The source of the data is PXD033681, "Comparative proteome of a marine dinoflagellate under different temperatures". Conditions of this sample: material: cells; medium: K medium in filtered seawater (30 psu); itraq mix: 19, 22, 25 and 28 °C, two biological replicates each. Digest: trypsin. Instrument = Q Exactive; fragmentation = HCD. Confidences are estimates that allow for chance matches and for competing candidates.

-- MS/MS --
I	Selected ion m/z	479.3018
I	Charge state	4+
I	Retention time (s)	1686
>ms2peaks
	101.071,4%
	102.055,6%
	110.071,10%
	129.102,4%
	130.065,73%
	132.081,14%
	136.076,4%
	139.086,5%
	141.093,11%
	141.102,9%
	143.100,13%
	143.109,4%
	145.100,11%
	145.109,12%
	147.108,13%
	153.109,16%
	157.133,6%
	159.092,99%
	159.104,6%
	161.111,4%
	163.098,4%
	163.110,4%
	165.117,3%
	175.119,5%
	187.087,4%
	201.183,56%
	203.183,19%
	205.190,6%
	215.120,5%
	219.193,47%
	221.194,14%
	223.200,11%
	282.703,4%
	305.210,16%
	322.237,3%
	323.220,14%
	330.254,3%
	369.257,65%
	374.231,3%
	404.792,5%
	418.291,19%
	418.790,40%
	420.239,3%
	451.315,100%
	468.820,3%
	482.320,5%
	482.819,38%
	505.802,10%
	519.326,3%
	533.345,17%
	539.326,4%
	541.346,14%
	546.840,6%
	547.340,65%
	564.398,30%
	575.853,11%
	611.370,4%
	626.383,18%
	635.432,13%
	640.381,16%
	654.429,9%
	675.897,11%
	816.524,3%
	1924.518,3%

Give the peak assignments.
451.315: y1
159.092: Imm-W
369.257: b1^2
547.340: b4^2
418.790: b2^2
482.819: b3^2
564.398: y2
640.381: b5^2
305.210: whole tag
635.432: y3
675.897: b6^2
102.055: Imm-E
282.703: y2^2
101.071: Imm-Q

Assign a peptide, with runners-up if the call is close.
* [+304.2054]-K[+304.2054]VQEWAIK[+304.2054], secure

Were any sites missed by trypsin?
The missed-cleavage count is 1, with no cut after K1.

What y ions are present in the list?
y1, y2 and y3.

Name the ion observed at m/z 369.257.
The ion at m/z 369.257 is b1^2, corresponding to the first residue (K), charge 2+.

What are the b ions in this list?
b1, b2, b3, b4, b5 and b6.